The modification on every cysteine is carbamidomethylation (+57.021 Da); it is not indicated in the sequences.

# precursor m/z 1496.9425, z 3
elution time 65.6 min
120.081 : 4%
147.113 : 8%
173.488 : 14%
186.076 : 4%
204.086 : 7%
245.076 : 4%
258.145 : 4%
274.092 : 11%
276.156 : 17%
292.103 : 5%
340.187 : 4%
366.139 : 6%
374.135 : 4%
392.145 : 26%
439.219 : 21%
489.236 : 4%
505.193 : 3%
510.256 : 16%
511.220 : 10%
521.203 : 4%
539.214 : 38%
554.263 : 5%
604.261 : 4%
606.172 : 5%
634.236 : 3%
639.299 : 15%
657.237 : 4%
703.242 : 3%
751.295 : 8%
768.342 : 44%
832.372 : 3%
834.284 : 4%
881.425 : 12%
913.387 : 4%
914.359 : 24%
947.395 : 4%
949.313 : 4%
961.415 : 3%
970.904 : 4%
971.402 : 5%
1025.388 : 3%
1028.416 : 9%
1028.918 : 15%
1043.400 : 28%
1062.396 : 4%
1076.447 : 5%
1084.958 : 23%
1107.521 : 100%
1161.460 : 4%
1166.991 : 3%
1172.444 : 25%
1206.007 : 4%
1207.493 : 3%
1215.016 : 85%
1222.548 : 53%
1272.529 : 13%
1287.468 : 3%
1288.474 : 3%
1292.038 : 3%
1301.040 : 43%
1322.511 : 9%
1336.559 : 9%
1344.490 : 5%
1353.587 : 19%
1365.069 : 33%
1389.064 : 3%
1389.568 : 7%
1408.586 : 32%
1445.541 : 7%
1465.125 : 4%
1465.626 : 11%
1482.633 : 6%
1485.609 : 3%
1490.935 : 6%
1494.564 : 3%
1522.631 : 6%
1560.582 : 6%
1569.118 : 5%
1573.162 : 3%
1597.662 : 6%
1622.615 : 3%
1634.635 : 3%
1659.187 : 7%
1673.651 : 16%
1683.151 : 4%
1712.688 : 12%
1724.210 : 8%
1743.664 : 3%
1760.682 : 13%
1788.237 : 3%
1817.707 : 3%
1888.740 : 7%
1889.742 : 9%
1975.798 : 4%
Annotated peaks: y_9 at 1107.521, y_20++ at 1215.016, y_10 at 1222.548, y_6 at 768.342, y_22++ at 1301.040, b_4 at 539.214, y_24++ at 1365.069, y_25++ at 1408.586, b_8 at 1043.400, b_3 at 392.145, b_9 at 1172.444, b_7 at 914.359, y_18++ at 1084.958, y_3 at 439.219, y_11 at 1353.587, y_2 at 276.156, b_14 at 1673.651, y_4 at 510.256, y_17++ 13C at 1028.918, y_5 at 639.299, b_15 at 1760.682, y_21++ at 1272.529, y_14 at 1712.688, y_7 at 881.425, y_26++ 13C at 1465.626, a_4 at 511.220, b_17 13C at 1889.742, y_23++ at 1336.559, y_17++ at 1028.416, b_6 at 751.295, y_1 at 147.113, b_17 at 1888.740, b_12 at 1445.541, y_30++ at 1659.187, precursor-H2O+++ at 1490.935, y_27++ at 1522.631, y_13 at 1597.662, y_12 at 1482.633, y_16++ 13C at 971.402, y_9++ at 554.263, y_18-NH3++ at 1076.447, b_11 at 1344.490, b_2 at 245.076, internal-PEI at 340.187, y_15++ at 913.387, y_16++ at 970.904, y_2-H2O at 258.145, b_4-H2O at 521.203, b_3-H2O at 374.135, immonium F at 120.081, internal-PYLDD at 604.261, internal-DPYL at 489.236, y_35++ at 1975.798, y_26++ at 1465.125, y_20-H2O++ at 1206.007, b_8-H2O at 1025.388, internal-PDYE at 505.193, y_22-H2O++ at 1292.038, y_28++ at 1573.162, b_15-NH3 at 1743.664, internal-PDYEE at 634.236, b_10 13C at 1288.474, b_10 at 1287.468, b_16 at 1817.707, y_32++ at 1788.237
Possible sequences: {"EDFFPDYEEN(deam)GTDLSGAGDPYLDDIDDEMDPEIEEAYEK": "98%"}
Molecular formula: C194H270N40O81S
Calculated mass: 4487.7959 Da
Precursor error: +2.2 ppm
Bond coverage: 34 of 38
Order taken from the database: E1-D2, P5-D6, P20-Y21, P31-E32

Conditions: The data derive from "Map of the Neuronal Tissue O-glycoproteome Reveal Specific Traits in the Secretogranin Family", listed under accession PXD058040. The specimen is from Homo sapiens. Conditions of this sample: strain: SH-SY5Y; material: conditioned culture medium (secretome); genotype: wild type; medium: serum-free RPMI. Peptides were generated by digestion with trypsin. The fragmentation method was HCD, and the measurements were made on Orbitrap Fusion.